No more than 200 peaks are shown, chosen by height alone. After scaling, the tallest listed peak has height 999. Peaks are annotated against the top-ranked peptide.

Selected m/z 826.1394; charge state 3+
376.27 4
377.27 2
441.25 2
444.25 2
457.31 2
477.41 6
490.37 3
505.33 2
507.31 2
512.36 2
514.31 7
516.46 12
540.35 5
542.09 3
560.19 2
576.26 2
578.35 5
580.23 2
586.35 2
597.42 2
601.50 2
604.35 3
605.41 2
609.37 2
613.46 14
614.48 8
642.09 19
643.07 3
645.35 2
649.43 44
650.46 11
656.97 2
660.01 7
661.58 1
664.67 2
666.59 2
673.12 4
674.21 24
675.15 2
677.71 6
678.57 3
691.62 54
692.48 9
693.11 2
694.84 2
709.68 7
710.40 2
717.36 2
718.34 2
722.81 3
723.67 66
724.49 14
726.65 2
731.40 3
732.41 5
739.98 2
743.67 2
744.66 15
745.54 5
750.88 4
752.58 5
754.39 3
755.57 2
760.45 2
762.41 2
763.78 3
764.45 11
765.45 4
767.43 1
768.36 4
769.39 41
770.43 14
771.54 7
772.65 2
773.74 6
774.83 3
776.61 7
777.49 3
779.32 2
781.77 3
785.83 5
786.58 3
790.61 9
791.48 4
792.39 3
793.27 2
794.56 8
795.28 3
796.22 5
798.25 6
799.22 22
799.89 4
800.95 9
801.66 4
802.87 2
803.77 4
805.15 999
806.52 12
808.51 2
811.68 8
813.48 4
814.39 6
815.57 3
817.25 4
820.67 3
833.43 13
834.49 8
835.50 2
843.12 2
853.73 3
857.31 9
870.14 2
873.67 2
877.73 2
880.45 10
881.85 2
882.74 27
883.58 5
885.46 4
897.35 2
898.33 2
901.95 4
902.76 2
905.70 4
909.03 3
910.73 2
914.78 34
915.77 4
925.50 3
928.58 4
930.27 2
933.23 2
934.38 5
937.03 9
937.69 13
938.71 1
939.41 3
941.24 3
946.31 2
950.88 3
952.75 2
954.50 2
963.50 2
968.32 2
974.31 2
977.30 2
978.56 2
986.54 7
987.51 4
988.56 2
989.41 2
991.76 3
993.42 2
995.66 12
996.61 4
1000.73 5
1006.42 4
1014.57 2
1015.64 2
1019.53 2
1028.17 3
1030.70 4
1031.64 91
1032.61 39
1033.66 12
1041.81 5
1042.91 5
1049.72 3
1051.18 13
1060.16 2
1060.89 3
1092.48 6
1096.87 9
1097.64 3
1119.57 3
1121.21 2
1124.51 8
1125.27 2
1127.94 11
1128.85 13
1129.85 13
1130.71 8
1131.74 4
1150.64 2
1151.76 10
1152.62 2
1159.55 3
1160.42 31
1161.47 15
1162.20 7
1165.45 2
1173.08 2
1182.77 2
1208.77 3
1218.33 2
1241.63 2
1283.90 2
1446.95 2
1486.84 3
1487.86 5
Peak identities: 649.43 (y4); 1031.64 (y8); 674.21 (b9²⁺); 723.67 (b10²⁺); 914.78 (b14²⁺); 650.46 (y4 M+1); 1032.61 (y8 M+1)
Best hit: [TMT6plex]-M[Oxidation]QVGGDGVK[TMT6plex]VPGIDATTK[TMT6plex] - highly likely
Mods: a TMT 6/10/11-plex tag on the N-terminus, oxidation on M1, a TMT 6/10/11-plex tag on K9 and a TMT 6/10/11-plex tag on K18 | Monoisotopic mass: 2475.3975 Da | Share of listed intensity explained: 13% | Organism: Homo sapiens

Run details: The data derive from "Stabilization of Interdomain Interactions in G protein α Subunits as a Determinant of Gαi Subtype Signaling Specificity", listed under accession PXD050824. The sample originates from Homo sapiens. On-bead tryptic digestion of proximity-labeled proteins, TMT 11-plex labeling, high-pH reversed-phase fractionation into eight fractions; nanoLC C18 50 cm, Orbitrap Fusion with multinotch SPS-MS3 quantitation. The digest was prepared with trypsin. MS/MS on Orbitrap Fusion, fragmentation by CID. The fragment scans are low resolution (about ±0.5 m/z).